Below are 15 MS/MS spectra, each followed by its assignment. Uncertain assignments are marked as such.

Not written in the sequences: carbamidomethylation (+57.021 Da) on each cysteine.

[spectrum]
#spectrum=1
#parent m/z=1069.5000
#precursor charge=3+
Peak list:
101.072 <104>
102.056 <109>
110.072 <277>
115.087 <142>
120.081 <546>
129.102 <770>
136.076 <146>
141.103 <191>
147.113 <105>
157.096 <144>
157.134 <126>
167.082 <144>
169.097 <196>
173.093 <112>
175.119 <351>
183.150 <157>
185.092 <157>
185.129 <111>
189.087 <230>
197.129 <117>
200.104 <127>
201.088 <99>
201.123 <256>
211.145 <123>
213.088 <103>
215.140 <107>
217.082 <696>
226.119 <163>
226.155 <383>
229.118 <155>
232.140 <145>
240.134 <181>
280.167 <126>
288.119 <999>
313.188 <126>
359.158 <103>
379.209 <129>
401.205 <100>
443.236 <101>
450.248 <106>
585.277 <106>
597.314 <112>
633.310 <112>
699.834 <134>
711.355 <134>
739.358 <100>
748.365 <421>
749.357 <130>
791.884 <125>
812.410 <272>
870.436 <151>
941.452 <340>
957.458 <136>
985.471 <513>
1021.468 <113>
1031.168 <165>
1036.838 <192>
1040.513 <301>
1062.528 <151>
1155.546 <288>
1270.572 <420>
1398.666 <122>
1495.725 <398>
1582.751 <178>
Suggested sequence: SEAIASSRNS(ph)PLSMLSPKDDVETNFAFGR - weak; SEAIAS(ph)SRNSPLSMLSPKDDVETNFAFGR - very weak; SEAIASS(ph)RNSPLSMLSPKDDVETNFAFGR - very weak
Protein: SURF6-domain-containing protein (NCU06090, Q7S482); Protein's organism: Neurospora crassa
Annotated peaks under the best match: Imm-E 102.06; Imm-F 120.08; SP-CO internal 157.10; AI-CO internal 157.13; SP-H2O internal 167.08; EA-CO internal 173.09; y1 175.12; PL-CO internal 183.15; SP internal 185.09; AI internal 185.13; a2 189.09; EA internal 201.09; LS internal 201.12; PL internal 211.15; b2 217.08; PK internal 226.16; VE internal 229.12; y2 232.14; b3 288.12; SPK internal 313.19; KDD internal 359.16; y3 379.21; b4 401.21; y4 450.25; y5 597.31; y12++ 699.83; y6 711.36; y13-H2O++ 739.36; y13++ 748.37; y14++ 791.88; y7 812.41; y8 941.45; y17++ 957.46; b10-H3PO4 985.47; prec-H3PO4+++ 1036.84; y9 1040.51; y19++ 1062.53; y10 1155.55; y11 1270.57; y12 1398.67; y13 1495.73; y14 1582.75

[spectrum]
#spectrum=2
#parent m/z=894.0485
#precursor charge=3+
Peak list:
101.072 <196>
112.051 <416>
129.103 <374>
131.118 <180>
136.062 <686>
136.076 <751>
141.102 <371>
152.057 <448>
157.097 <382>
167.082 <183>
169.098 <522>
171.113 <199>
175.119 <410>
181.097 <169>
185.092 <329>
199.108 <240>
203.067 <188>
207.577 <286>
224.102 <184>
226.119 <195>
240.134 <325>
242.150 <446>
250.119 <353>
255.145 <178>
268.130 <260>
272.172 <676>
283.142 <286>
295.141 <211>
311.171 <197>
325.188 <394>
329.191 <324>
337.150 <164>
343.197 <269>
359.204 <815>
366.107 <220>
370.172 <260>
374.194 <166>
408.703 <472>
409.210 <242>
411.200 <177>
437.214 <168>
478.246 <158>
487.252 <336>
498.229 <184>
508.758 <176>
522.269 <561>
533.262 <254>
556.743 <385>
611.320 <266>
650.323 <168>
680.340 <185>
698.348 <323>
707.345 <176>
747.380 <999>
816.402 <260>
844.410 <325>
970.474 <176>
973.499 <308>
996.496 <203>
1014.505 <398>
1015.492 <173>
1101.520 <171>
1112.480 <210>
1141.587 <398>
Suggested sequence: SPGQQLSPTS(ph)PTGYSPTS(ph)PQYSPR - weak; SPGQQLSPTSPTGYS(ph)PTS(ph)PQYSPR - very weak; SPGQQLSPTSPT(ph)GYSPTS(ph)PQYSPR - very weak; SPGQQLSPT(ph)SPTGYSPTS(ph)PQYSPR - very weak
Protein: DNA-directed RNA polymerase subunit (NCU02103, Q7SDN0); Protein's organism: Neurospora crassa
Annotated peaks under the best match: Imm-Q 101.07; Imm-Y 136.08; a2 157.10; b2-H2O 167.08; PT-CO internal 171.11; y1 175.12; PT-H2O internal 181.10; b2 185.09; PT internal 199.11; b3-H2O 224.10; PQ internal 226.12; QL internal 242.15; y2-NH3 255.15; y2 272.17; PGQ internal 283.14; y3 359.20; PTS(ph) internal 366.11; b4 370.17; y6++ 374.19; y7-H3PO4++ 408.70; PGQQ internal 411.20; b5 498.23; y4 522.27; y9++ 556.74; b6 611.32; y5 650.32; b7-H2O 680.34; b7 698.35; y6 747.38; y7-H3PO4 816.40; y9-H3PO4 1014.51; y9 1112.48

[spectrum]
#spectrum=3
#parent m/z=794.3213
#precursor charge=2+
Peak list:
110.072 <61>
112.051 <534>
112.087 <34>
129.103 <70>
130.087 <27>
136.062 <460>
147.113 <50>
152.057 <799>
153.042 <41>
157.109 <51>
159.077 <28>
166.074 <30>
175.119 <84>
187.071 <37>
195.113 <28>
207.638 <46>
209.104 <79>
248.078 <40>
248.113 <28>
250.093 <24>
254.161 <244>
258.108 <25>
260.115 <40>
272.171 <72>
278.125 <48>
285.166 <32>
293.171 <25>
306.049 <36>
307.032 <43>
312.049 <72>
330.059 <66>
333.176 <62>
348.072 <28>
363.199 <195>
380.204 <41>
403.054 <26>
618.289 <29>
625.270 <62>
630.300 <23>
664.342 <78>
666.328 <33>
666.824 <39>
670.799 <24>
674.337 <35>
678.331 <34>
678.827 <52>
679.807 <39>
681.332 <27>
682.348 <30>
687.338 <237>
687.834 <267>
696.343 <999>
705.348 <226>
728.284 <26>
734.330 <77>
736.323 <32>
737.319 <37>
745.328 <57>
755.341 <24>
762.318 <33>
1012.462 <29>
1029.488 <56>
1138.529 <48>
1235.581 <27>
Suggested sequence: RPGS(ph)LSGHAS(ph)DTSR - moderate; RPGSLS(ph)GHAS(ph)DTSR - very weak
Protein: Enhancer of mRNA-decapping protein 3 (NCU00427, Q7RXT2); Protein's organism: Neurospora crassa
Annotated peaks under the best match: Imm-H 110.07; Imm-R-NH3 112.09; y1-H2O 157.11; y1 175.12; b2 254.16; b3-H2O 293.17; y3 363.20; b4-H3PO4 380.20; y6-H3PO4 618.29; prec-H3PO4++ 745.33; y7-H3PO4 755.34; y10-H3PO4 1012.46

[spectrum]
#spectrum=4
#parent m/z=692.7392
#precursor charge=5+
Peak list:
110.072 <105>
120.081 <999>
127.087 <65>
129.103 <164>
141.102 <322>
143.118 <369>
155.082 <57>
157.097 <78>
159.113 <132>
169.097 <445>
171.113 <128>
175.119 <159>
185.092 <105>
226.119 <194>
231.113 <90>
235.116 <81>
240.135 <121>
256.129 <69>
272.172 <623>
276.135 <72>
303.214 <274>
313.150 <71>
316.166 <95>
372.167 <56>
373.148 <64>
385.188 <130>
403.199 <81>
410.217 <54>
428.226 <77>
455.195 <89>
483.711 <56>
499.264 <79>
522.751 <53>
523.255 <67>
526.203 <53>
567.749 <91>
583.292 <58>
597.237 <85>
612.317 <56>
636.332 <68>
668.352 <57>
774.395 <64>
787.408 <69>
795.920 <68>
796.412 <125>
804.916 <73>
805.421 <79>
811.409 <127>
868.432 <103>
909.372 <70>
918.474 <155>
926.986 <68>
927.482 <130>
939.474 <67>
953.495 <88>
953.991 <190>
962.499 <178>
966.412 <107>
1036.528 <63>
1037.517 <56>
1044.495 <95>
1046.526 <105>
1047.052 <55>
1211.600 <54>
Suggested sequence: QFNPLIHEFRPGATPFAPAFSPAGPSQASS(ph)PR - moderate; QFNPLIHEFRPGATPFAPAFSPAGPSQAS(ph)SPR - very weak
Protein: LsmAD domain-containing protein (NCU05400, Q1K8R9); Protein's organism: Neurospora crassa
Annotated peaks under the best match: Imm-H 110.07; Imm-F 120.08; PG-CO internal 127.09; AP-CO internal 141.10; PG internal 155.08; SP-CO internal 157.10; AP internal 169.10; y1 175.12; SP internal 185.09; PGA internal 226.12; APA internal 240.14; SPA internal 256.13; y2 272.17; b2 276.14; PSQ internal 313.15; PFA internal 316.17; b3-H2O 372.17; b3-NH3 373.15; PAFS internal 403.20; b10+++ 428.23; y8++ 455.20; y9++ 483.71; y5-H3PO4 499.26; y4 526.20; y11++ 567.75; b5-NH3 583.29; y5 597.24; b14-H2O++ 795.92; b14-NH3++ 796.41; b14++ 804.92; b14++ 13C 805.42; y8-H3PO4 811.41; y9-H3PO4 868.43; y8 909.37; b16-NH3++ 918.47; b16++ 926.99; b16++ 13C 927.48; y10-H3PO4 939.47; b17-H2O++ 953.50; b17-NH3++ 953.99; b17++ 962.50; y9 966.41; y11-H3PO4 1036.53; b19-H2O++ 1037.52; b19++ 1046.53

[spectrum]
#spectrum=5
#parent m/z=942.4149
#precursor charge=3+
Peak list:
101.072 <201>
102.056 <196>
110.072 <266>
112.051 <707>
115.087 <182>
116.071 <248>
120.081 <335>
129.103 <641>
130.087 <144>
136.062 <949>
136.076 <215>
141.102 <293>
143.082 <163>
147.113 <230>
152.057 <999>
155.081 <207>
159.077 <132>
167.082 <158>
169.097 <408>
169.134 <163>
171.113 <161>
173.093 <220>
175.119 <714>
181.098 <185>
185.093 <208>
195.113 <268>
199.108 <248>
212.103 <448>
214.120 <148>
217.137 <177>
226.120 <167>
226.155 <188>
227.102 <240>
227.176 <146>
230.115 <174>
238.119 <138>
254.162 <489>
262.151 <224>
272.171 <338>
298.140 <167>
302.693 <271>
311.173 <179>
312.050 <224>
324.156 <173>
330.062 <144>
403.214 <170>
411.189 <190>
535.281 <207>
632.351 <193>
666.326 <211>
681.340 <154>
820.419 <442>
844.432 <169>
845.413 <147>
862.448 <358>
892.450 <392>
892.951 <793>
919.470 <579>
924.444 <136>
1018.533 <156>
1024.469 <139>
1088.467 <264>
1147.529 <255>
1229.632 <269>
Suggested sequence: RPSGGS(ph)MM(ox)GQTPPESPNVGPVMGTTTR - very weak; RPS(ph)GGSMM(ox)GQTPPESPNVGPVMGTTTR - very weak; RPSGGSMM(ox)GQT(ph)PPESPNVGPVMGTTTR - very weak; RPSGGSM(ox)MGQT(ph)PPESPNVGPVMGTTTR - very weak
Protein: CSI2 protein (NCU04160, Q1K7K2); Protein's organism: Neurospora crassa
Annotated peaks under the best match: Imm-Q 101.07; Imm-E 102.06; y1 175.12; b2 254.16; PNV internal 311.17; PPE internal 324.16; PPES internal 411.19; y5 535.28; y6 666.33; y16++ 820.42; y8-H2O 844.43; y8-NH3 845.41; y8 862.45; y9 919.47; y10 1018.53; b11-H3PO4 1088.47; y12 1229.63

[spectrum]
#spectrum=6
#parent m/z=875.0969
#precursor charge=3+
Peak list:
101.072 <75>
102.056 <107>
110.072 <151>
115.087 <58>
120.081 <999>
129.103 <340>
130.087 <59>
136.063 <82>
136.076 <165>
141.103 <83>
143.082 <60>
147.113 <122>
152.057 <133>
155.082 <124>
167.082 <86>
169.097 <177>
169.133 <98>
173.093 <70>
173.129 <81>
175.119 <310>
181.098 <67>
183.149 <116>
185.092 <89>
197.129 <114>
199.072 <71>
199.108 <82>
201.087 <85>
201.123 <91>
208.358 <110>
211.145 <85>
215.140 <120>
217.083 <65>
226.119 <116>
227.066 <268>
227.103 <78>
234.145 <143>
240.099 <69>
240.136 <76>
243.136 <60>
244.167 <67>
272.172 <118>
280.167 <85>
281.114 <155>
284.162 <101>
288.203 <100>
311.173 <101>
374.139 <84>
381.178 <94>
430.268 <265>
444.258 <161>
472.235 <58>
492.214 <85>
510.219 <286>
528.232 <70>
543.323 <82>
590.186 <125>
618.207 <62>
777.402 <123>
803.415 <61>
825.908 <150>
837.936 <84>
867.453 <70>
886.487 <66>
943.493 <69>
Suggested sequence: (pyro)-QDSLTIPLS(ph)PSVANHNTIEVPATR - moderate
Annotated peaks: Imm-Q 101.07; Imm-E 102.06; Imm-H 110.07; y1 175.12; a2 199.07; b2 227.07; PSV internal 284.16; y4 444.26; b5-H2O 510.22; b5 528.23; y5 543.32; y15++ 803.42; y16-H3PO4++ 837.94; y8 886.49

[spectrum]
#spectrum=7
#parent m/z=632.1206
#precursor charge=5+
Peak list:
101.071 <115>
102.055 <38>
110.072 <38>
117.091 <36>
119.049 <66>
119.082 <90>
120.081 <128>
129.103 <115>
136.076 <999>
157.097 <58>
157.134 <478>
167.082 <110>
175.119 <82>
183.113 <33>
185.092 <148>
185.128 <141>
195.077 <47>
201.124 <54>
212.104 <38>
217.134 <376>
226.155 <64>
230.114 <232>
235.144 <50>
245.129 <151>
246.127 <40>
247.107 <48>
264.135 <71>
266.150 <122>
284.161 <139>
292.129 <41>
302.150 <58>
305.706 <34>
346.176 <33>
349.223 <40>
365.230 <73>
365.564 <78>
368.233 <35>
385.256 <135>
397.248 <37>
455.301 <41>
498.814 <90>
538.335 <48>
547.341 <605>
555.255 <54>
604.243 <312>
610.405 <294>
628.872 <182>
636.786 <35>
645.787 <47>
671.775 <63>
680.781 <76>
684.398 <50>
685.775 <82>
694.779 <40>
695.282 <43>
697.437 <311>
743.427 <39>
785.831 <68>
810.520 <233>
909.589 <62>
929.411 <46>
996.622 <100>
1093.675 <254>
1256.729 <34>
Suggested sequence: ALPFGSEDARS(ph)PTYVTQYPSVLSPKPLR - weak; ALPFGS(ph)EDARSPTYVTQYPSVLSPKPLR - very weak; ALPFGSEDARSPTY(ph)VTQYPSVLSPKPLR - very weak; ALPFGSEDARSPT(ph)YVTQYPSVLSPKPLR - very weak
Protein: Glycogenin (gnn, V5ILS6); Protein's organism: Neurospora crassa
Annotated peaks under the best match: Imm-Q 101.07; Imm-E 102.06; Imm-F 120.08; Imm-Y 136.08; PS-CO internal 157.10; a2 157.13; PS-H2O internal 167.08; y1 175.12; VT-H2O internal 183.11; PS internal 185.09; b2 185.13; VT internal 201.12; TQ-H2O internal 212.10; PF-CO internal 217.13; PK internal 226.16; TQ internal 230.11; PF internal 245.13; QY-CO internal 264.14; PSV-H2O internal 266.15; PSV internal 284.16; QY internal 292.13; PFG internal 302.15; y5++ 305.71; y6++ 349.22; y10+++ 365.23; y10+++ 13C 365.56; y3-NH3 368.23; y3 385.26; y7-NH3++ 397.25; y8++ 455.30; y9++ 498.81; y10-H2O++ 538.34; y10++ 547.34; y5 610.41; y11++ 628.87; b12-H2O++ 645.79; y6 697.44; y13++ 743.43; y7 810.52; y8 909.59; y9 996.62; y10 1093.68; y11 1256.73

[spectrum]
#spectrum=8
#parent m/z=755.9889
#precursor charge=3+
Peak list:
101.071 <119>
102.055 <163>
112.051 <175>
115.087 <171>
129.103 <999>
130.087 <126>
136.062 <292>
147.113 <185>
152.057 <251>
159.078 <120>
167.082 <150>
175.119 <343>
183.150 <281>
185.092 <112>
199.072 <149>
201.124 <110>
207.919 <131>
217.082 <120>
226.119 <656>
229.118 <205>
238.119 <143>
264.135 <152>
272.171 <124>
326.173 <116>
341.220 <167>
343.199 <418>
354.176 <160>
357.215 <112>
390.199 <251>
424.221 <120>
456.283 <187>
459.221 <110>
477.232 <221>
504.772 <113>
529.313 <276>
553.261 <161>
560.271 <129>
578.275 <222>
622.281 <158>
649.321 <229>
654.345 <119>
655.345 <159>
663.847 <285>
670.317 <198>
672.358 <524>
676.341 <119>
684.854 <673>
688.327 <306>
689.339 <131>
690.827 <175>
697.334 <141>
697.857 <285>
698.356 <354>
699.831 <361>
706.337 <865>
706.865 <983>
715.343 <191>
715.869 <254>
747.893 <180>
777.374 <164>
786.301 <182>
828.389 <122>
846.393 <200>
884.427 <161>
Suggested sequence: KVEVSEPLS(ph)GSES(ph)AGATSGGEK - strong; KVEVSEPLSGS(ph)ES(ph)AGATSGGEK - very weak
Intensity explained: 34%; Protein: Signal sequence receptor alpha chain (NCU01146, Q1K756); Protein's organism: Neurospora crassa
Annotated peaks under the best match: Imm-E 102.06; y1-H2O 129.10; y1-NH3 130.09; y1 147.11; b3 357.22; y4 390.20; b4 456.28; y5-H2O 459.22; y5 477.23; b10-H3PO4++ 504.77; y6-H2O 560.27; y6 578.28; y7 649.32; b6-H2O 654.35; b6 672.36; y8-H2O 688.33; y8 706.34; y9 777.37; y10-H3PO4 846.39

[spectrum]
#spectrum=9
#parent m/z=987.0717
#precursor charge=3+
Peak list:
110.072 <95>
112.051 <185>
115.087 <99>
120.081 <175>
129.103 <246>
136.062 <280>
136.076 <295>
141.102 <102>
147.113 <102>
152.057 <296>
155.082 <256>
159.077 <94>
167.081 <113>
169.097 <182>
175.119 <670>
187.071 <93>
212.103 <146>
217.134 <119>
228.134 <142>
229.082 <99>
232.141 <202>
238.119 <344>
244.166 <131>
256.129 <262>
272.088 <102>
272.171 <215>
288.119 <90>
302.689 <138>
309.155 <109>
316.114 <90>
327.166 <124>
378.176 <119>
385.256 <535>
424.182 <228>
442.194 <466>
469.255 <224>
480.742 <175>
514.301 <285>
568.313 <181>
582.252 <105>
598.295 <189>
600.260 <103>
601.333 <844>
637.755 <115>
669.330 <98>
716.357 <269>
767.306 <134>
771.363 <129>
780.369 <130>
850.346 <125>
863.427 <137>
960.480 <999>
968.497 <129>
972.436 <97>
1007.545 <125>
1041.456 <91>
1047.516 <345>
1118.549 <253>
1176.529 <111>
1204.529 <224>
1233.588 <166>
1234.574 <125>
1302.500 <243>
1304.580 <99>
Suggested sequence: RTQT(ph)EATSDS(ph)YPGTADASPFDSPLER - weak; RT(ph)QTEATSDS(ph)YPGTADASPFDSPLER - very weak; RTQT(ph)EATSDSY(ph)PGTADASPFDSPLER - very weak; RT(ph)QTEATSDSY(ph)PGTADASPFDSPLER - very weak
Protein: Delta-12 fatty acid desaturase (ods, Q7S463); Protein's organism: Neurospora crassa
Annotated peaks under the best match: Imm-F 120.08; Imm-Y 136.08; PG internal 155.08; GT internal 159.08; y1 175.12; AD internal 187.07; PGT-H2O internal 238.12; PGT internal 256.13; TAD internal 288.12; PGTA internal 327.17; PGTAD internal 442.19; b4-H3PO4 469.26; y8++ 480.74; y4 514.30; b5-H3PO4 598.30; y5 601.33; b6-H3PO4 669.33; y6 716.36; b6 767.31; y15-H2O++ 771.36; y15++ 780.37; b7-H2O 850.35; y7 863.43; y8 960.48; b9-H3PO4 972.44; y9 1047.52; y10 1118.55; y11 1233.59; b11-H3PO4 1302.50

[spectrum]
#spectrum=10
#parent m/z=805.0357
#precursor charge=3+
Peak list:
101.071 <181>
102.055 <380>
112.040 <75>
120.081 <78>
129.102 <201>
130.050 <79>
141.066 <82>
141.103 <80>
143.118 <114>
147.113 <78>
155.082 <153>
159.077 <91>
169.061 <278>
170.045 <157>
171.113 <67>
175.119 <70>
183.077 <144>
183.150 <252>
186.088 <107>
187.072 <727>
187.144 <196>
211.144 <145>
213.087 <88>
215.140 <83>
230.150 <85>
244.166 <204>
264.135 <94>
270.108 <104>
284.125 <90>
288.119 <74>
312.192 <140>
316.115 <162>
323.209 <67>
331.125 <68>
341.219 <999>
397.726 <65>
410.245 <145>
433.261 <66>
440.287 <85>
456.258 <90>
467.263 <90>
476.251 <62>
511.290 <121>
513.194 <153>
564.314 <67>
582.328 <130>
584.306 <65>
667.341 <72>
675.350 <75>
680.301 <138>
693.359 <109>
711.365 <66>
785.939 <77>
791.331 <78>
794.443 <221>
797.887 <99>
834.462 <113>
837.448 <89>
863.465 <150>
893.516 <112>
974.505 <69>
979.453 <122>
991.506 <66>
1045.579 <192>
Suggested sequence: (ac)-SGEPLTKVDS(ph)AVQGLEATS(ph)PPK - moderate; (ac)-SGEPLT(ph)KVDSAVQGLEATS(ph)PPK - very weak
Protein: DUF6699 domain-containing protein (NCU05498, Q7S6U1); Protein's organism: Neurospora crassa
Annotated peaks under the best match: Imm-Q 101.07; a1 102.06; y1-H2O 129.10; b1 130.05; y1 147.11; a2 159.08; b2-H2O 169.06; y3++ 171.11; PL-CO internal 183.15; QG internal 186.09; b2 187.07; LT-CO internal 187.14; PL internal 211.14; LT internal 215.14; TK internal 230.15; y2 244.17; GEP internal 284.13; a3 288.12; PLT internal 312.19; b3 316.12; y3-H2O 323.21; y3 341.22; y4-H3PO4 410.25; PLTK internal 440.29; y5-H3PO4 511.29; y6-H3PO4 582.33; y6 680.30; y7-H3PO4 711.37; y7-H2O 791.33; y9 979.45

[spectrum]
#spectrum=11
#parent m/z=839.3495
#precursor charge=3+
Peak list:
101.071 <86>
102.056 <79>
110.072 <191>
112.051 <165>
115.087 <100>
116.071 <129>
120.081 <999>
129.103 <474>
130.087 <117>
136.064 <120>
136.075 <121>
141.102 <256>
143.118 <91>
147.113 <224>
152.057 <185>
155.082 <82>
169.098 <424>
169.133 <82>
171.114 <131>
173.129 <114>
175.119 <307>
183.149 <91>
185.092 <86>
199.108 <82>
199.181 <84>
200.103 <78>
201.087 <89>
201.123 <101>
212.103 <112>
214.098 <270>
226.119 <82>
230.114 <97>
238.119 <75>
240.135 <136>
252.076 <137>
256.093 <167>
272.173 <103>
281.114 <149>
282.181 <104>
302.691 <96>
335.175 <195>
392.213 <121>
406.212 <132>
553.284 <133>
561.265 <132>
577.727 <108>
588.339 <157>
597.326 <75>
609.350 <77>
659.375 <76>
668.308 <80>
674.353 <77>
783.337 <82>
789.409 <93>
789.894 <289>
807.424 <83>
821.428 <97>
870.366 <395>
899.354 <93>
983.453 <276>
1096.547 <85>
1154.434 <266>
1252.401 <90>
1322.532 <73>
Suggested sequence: S(ph)ADYDRYDADPAILSDDFAGMK - very strong
Intensity explained: 41%; Protein: CUE domain-containing protein (NCU11427, A7UXH9); Protein's organism: Neurospora crassa
Annotated peaks: Imm-F 120.08; y1-H2O 129.10; y1-NH3 130.09; Imm-Y 136.08; y1 147.11; b3-H3PO4 256.09; PAI internal 282.18; y3 335.18; y4 406.21; y5 553.28; b10-H3PO4++ 577.73; PAILSD internal 597.33; y6 668.31; y7 783.34; y8 870.37; y9 983.45; y10 1096.55; b10-H3PO4 1154.43; b12-H3PO4 1322.53

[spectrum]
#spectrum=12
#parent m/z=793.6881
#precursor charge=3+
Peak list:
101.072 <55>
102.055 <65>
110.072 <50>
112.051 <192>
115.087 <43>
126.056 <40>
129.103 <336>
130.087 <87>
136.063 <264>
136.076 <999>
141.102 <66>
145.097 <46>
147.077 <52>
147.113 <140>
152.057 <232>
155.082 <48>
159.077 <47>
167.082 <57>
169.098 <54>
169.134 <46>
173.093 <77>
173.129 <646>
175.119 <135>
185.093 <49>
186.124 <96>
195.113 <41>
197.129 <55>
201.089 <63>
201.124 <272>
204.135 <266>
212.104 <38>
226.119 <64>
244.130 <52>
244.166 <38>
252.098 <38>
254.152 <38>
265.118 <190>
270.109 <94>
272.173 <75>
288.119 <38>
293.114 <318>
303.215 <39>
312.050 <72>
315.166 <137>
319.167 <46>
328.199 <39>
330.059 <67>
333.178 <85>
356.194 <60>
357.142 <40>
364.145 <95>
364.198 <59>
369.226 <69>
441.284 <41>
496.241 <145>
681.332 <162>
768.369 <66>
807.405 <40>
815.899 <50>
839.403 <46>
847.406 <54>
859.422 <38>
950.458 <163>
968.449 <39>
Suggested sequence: SLYEASPGGERTT(ph)PNGSVYEGK - moderate; SLYEASPGGERT(ph)TPNGSVYEGK - very weak
Protein: VASt domain-containing protein (NCU06999, V5IMX1); Protein's organism: Neurospora crassa
Annotated peaks under the best match: Imm-E 102.06; y1-H2O 129.10; y1-NH3 130.09; Imm-Y 136.08; y1 147.11; PG internal 155.08; AS internal 159.08; SP-H2O internal 167.08; EA-CO internal 173.09; a2 173.13; SP internal 185.09; y2-H2O 186.12; EA internal 201.09; b2 201.12; y2 204.14; PN internal 212.10; GSV-H2O internal 226.12; GSV internal 244.13; YE-CO internal 265.12; EAS-H2O internal 270.11; EAS internal 288.12; YE internal 293.11; y3-H2O 315.17; y3 333.18; y4 496.24; y16-H3PO4++ 815.90; y9 950.46

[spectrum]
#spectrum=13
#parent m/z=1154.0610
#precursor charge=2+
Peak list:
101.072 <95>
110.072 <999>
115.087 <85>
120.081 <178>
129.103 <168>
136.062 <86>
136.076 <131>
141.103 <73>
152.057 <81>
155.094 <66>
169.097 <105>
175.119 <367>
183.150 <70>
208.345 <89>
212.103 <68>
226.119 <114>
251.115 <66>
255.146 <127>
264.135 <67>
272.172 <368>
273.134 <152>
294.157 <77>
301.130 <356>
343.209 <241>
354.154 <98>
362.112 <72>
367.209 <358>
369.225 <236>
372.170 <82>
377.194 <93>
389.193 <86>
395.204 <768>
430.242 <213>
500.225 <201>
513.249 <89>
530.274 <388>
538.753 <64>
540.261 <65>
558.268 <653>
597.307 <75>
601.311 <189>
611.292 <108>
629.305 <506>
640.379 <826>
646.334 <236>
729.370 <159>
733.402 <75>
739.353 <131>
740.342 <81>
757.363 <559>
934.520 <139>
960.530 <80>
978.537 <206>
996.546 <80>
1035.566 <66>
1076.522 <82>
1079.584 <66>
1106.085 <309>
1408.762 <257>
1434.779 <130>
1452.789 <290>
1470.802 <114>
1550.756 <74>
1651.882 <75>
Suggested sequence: TGVHYAQPYLTPATS(ph)PLSAPR - moderate; TGVHYAQPYLT(ph)PATSPLSAPR - very weak; TGVHYAQPYLTPAT(ph)SPLSAPR - very weak
Protein: Glycerophosphocholine phosphodiesterase Gde1 (NCU01747, Q1K5R7); Protein's organism: Neurospora crassa
Annotated peaks under the best match: Imm-Q 101.07; Imm-H 110.07; Imm-Y 136.08; PA-CO internal 141.10; PA internal 169.10; y1 175.12; QP internal 226.12; y2-NH3 255.15; y2 272.17; HY-CO internal 273.13; GVH internal 294.16; HY internal 301.13; y3 343.21; a4 367.21; HYA internal 372.17; b4-H2O 377.19; b4 395.20; y4 430.24; HYAQ internal 500.23; a5 530.27; b5-H2O 540.26; b5 558.27; a6 601.31; b6-H2O 611.29; b6 629.31; y6 640.38; a7 729.37; b7-H2O 739.35; b7-NH3 740.34; b7 757.36; y10-H3PO4 978.54; y10 1076.52; y11-H3PO4 1079.58; y14-H3PO4 1452.79; y14 1550.76; y16-H3PO4 1651.88

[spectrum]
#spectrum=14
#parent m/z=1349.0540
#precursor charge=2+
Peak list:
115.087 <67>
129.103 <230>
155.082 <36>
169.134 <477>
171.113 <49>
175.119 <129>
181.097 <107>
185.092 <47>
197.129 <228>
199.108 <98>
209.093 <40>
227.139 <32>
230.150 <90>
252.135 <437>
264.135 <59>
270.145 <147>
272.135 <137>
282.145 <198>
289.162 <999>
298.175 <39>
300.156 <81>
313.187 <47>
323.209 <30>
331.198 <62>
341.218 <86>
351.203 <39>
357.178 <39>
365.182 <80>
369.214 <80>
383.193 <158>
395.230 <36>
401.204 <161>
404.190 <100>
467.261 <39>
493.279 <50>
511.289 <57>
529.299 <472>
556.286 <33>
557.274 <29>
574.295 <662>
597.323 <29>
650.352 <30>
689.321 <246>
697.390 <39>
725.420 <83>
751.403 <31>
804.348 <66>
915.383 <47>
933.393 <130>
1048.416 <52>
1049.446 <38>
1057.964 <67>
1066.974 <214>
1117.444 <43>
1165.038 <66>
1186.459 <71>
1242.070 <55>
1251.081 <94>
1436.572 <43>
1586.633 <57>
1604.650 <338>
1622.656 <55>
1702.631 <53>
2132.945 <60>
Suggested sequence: ATPVPTTT(ph)KPASYSS(ph)DEDDGIDNR - very weak; ATPVPTTT(ph)KPASYS(ph)SDEDDGIDNR - very weak; ATPVPTTT(ph)KPAS(ph)YSSDEDDGIDNR - very weak; ATPVPTT(ph)TKPASYSS(ph)DEDDGIDNR - very weak
Annotated peaks under the best match: b2-H2O 155.08; PV-CO internal 169.13; GI internal 171.11; y1 175.12; TP-H2O internal 181.10; PV internal 197.13; TP internal 199.11; b3-H2O 252.14; b3 270.15; y2-NH3 272.14; PTT-H2O internal 282.15; y2 289.16; TPV internal 298.18; PTT internal 300.16; a4 341.22; b4-H2O 351.20; b4 369.21; TPVP internal 395.23; y3 404.19; y5-H2O 556.29; y5-NH3 557.27; y5 574.30; b7-H2O 650.35; y6 689.32; b8-H3PO4 751.40; y7 804.35; y8-H2O 915.38; y8 933.39; y9 1048.42; y10-H3PO4 1117.44; y15-H3PO4 1622.66; y15-H2O 1702.63

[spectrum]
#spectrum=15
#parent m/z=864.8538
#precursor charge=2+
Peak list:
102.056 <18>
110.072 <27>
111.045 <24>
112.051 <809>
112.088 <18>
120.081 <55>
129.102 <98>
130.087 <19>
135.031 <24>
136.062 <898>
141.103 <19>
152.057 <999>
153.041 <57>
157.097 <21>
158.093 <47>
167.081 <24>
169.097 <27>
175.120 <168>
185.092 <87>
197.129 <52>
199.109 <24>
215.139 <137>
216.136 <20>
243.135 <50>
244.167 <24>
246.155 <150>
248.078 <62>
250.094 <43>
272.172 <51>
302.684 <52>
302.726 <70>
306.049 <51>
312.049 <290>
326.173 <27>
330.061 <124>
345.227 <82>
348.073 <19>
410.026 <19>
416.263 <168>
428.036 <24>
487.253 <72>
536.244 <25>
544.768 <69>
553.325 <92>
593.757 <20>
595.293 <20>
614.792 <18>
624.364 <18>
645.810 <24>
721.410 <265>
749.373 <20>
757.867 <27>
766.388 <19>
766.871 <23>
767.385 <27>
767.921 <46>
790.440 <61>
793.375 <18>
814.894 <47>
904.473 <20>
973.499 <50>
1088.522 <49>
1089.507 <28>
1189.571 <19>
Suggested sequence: ELTTDS(ph)NS(ph)PAHAVAR - strong
Intensity explained: 23%; Protein: RGS domain-containing protein (NCU08343, Q7SGS0); Protein's organism: Neurospora crassa
Annotated peaks: a1 102.06; Imm-H 110.07; Imm-R-NH3 112.09; y1-NH3 158.09; y1 175.12; a2 215.14; b2 243.14; y2 246.16; b3-H2O 326.17; y3 345.23; y4 416.26; y10-H3PO4++ 536.24; y5 553.33; y11-H3PO4++ 593.76; y6 624.36; y7 721.41; y8-H3PO4 790.44; y9-H3PO4 904.47

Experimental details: The sample was obtained from Neurospora crassa. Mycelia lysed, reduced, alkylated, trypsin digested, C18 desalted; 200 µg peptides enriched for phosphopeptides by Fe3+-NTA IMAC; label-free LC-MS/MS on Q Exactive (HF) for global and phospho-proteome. Proteolytic enzyme: trypsin.